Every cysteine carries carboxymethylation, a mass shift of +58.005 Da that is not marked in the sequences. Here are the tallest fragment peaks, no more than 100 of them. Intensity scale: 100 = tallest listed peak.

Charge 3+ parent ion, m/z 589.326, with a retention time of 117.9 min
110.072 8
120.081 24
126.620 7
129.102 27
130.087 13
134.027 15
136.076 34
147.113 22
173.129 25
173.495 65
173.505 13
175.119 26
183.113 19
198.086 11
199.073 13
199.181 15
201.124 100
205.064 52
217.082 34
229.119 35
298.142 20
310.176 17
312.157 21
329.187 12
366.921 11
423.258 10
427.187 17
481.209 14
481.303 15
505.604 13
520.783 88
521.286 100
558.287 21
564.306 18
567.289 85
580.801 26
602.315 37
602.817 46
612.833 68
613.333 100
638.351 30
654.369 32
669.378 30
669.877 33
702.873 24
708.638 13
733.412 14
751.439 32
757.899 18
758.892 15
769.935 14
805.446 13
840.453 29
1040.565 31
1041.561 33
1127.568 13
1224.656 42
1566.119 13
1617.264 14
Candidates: {"VESILPSSLWHQLTR": "very high"}
Molecular formula: C80H128N22O23
Calculated monoisotopic mass: 1764.9523 Da
Bond coverage: 8 of 14
Stretches of unproven order: V1-E2, S3-I4, S8-L9, H11-T14
Peak labels: 521.286 is y8++ isotope; 613.333 is y10++ isotope; 201.124 is a2; 520.783 is y8++; 612.833 is y10++; 1224.656 is y10; 229.119 is b2; 1041.561 is y8 isotope; 669.877 is y11++ isotope; 654.369 is y5; 1040.565 is y8; 669.378 is y11++; 840.453 is y6; 175.119 is y1; 298.142 is b3-H2O; 564.306 is y9++; 110.072 is H immonium

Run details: The origin of the sample is Homo sapiens. Experimental condition: material: immortalized podocytes, streptavidin pulldown; treatment: BioID bait Cdc42; genotype: wild type. Proteolysis was carried out with trypsin. Instrument = Orbitrap Fusion.